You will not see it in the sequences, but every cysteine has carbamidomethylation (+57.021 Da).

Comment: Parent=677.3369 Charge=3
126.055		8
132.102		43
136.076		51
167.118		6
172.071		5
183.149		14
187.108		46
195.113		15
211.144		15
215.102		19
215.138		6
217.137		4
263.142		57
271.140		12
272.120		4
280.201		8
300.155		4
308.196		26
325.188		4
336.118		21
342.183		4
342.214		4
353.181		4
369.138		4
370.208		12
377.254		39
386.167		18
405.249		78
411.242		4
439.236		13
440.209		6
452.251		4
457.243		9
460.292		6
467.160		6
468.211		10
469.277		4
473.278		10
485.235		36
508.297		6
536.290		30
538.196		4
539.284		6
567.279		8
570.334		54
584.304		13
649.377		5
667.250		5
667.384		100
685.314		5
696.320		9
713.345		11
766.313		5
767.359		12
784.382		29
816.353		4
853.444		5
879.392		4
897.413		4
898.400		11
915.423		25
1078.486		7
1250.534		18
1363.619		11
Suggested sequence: DVGNVVEAMYGDLPPPIML (confidence 0.99)
PTMs: none; Chemical formula: C91H144N20O28S2; Share of listed intensity explained: 85%; Source protein: Protein phosphatase methylesterase 1 (PPME1, Q9Y570); Organism: Homo sapiens; Measured neutral mass: 2028.989 Da; Order not fixed by the main ion series: D1-V2, G3-N4, G11-D12, P16-I17
Matched peaks: {"y1": 132.102, "immonium Y": 136.076, "int PP-CO": 167.118, "int GN": 172.071, "int LP-CO": 183.149, "a2": 187.108, "int PP": 195.113, "int LP": 211.144, "b2": 215.102, "y2": 263.142, "int VGN": 271.140, "int VEA": 300.155, "int LPP": 308.196, "int YGD": 336.118, "int PIM": 342.183, "b4-NH3": 369.138, "int VGNV": 370.208, "b4": 386.167, "int LPPP": 405.249, "int PPIM": 439.236, "a5": 457.243, "int MYGD": 467.160, "b5-NH3": 468.211, "y4": 473.278, "b5": 485.235, "int PPPIM": 536.290, "b6-NH3": 567.279, "y5": 570.334, "b6": 584.304, "y6": 667.384, "b7-NH3": 696.320, "b7": 713.345, "b8-NH3": 767.359, "b8": 784.382, "b9-H2O": 897.413, "b9-NH3": 898.400, "b9": 915.423, "b10": 1078.486, "b12": 1250.534, "b13": 1363.619}

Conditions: In terms of species, the sample is from Homo sapiens. Ions fragmented via HCD.